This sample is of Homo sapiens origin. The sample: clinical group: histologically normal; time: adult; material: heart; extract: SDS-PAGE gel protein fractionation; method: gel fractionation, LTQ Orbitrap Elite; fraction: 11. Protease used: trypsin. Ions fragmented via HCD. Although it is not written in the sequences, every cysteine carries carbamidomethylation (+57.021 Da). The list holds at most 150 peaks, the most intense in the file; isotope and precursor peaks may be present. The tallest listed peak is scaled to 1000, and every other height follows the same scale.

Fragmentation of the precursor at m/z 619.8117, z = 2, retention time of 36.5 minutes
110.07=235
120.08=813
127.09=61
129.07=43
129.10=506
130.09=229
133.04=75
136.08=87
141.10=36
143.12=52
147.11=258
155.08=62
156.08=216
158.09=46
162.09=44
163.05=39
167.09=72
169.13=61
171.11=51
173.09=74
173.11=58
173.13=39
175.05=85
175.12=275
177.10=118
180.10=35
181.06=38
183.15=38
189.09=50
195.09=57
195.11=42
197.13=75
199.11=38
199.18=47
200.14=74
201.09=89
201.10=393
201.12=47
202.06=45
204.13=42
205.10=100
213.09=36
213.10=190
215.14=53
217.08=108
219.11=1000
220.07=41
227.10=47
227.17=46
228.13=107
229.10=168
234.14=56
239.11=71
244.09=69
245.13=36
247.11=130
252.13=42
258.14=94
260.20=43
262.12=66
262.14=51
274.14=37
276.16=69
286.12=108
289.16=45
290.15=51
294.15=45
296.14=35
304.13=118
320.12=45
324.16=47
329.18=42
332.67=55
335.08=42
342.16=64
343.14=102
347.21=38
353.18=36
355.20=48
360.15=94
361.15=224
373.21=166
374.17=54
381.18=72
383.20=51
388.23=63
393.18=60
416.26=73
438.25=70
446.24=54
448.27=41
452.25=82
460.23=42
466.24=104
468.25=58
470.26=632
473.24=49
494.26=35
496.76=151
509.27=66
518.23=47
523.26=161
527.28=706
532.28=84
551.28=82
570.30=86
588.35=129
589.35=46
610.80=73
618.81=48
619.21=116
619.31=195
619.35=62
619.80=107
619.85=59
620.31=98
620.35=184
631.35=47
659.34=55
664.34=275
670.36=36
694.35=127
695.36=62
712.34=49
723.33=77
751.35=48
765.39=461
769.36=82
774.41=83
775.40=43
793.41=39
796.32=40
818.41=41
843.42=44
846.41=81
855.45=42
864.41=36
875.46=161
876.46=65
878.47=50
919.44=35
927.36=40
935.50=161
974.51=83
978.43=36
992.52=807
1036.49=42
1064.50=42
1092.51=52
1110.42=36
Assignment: (ac)-GFGGITHGPPEK
Confidence: 0.99
Competing matches: none
Error: -0.2 ppm
Matched intensity: 60%
Organism: Homo sapiens
Observed mass: 1237.609 Da
Residues the ladder does not order: none
Ions assigned: y(1)+ (147.11), y(2)+ (276.16), y(3)+ (373.21), y(4)+ (470.26), y(5)+ (527.28), y(6)+ (664.34), y(6)++ (332.67), y(7)+ (765.39), y(7)++ (383.20), y(8)+ (878.47), y(9)+ (935.50), y(9)++ (468.25), y(10)+ (992.52), y(10)++ (496.76), y(11)++ (570.30), b(2)+ (247.11), b(3)+ (304.13), b(4)+ (361.15), b(7)+ (712.34), b(8)+ (769.36), b(11)+ (1092.51), y(1)-H2O+ (129.10), y(1)-NH3+ (130.09), y(2)-H2O+ (258.14), y(3)-H2O+ (355.20), y(4)-H2O+ (452.25), y(5)-H2O+ (509.27), y(10)-H2O+ (974.51), b(2)-H2O+ (229.10), b(3)-H2O+ (286.12), b(4)-H2O+ (343.14), b(8)-H2O+ (751.35), b(10)-H2O++ (473.24), a(2)+ (219.11), parent-H2O++ (610.80), internal GP-CO (127.09), internal GI-CO (143.12), internal GP (155.08), internal HG-CO (167.09), internal GI (171.11), internal FG-CO (177.10), internal HG (195.09), internal PP (195.11), internal IT-H2O (197.13), internal PE-CO (199.11), internal FG (205.10), internal IT (215.14), internal PE (227.10), internal GGI (228.13), internal TH (239.11), internal GPP (252.13), internal FGG (262.12), internal THG (296.14), internal PPE (324.16), internal GGIT (329.18), internal GPPE (381.18), immonium H (110.07), immonium F (120.08)